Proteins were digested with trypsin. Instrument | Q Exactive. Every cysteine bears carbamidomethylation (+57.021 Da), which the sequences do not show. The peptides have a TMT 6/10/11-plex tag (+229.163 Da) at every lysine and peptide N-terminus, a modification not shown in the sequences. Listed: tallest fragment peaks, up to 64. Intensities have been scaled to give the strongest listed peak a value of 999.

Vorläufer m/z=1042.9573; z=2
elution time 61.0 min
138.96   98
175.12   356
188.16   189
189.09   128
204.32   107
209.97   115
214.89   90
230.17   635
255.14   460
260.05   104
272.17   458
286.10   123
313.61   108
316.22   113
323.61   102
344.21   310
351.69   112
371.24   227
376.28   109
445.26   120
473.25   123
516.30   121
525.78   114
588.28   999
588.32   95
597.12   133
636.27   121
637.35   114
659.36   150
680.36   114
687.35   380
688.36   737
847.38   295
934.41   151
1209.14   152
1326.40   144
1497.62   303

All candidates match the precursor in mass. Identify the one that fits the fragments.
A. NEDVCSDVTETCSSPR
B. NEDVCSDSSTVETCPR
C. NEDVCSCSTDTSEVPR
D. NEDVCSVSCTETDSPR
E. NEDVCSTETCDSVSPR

C

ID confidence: 99%
Fragment matches:
ion	m/z
y1	175.12
ST internal	189.09
cleaved tag	230.17
y2-17	255.14
y2	272.17
a1	316.22
b1	344.21
y3	371.24
a2	445.26
b2	473.25
b3	588.28
a4	659.36
b4	687.35
y6	688.36
b5	847.38
b6	934.41
y13	1497.62